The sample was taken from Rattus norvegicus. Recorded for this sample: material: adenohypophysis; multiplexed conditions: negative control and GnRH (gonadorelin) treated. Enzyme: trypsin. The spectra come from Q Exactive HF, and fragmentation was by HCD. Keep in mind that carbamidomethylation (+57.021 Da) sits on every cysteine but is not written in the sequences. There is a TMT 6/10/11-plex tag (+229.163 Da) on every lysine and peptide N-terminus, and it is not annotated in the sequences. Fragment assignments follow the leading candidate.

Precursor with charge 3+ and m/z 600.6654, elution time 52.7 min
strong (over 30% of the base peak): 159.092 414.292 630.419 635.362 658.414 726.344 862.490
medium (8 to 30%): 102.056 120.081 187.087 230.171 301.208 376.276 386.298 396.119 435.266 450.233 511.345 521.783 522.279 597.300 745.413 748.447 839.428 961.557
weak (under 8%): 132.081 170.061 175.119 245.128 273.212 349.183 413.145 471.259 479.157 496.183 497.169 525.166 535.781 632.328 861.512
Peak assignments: 102.056 [immonium E], 120.081 [immonium F], 175.119 [y1], 230.171 [tag ion], 245.128 [y2-NH3], 349.183 [y3], 450.233 [y4], 522.279 [b2], 597.300 [y5], 635.362 [b3], 726.344 [y6], 748.447 [b4], 839.428 [y7], 862.490 [b5], 961.557 [b6]
Interpretation: YELLNVLEFTSSR
Confidence in the match: very strong, 99%
Close rivals: none found
Theoretical neutral mass: 1798.9668 Da
Precursor error: +4.2 ppm
Matched intensity: 35%
Bond coverage: 10 of 12
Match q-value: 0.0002
Protein match: Phospholipid-transporting ATPase (Atp8a1, A6JDA0)
Precursor neutral mass: 1798.974 Da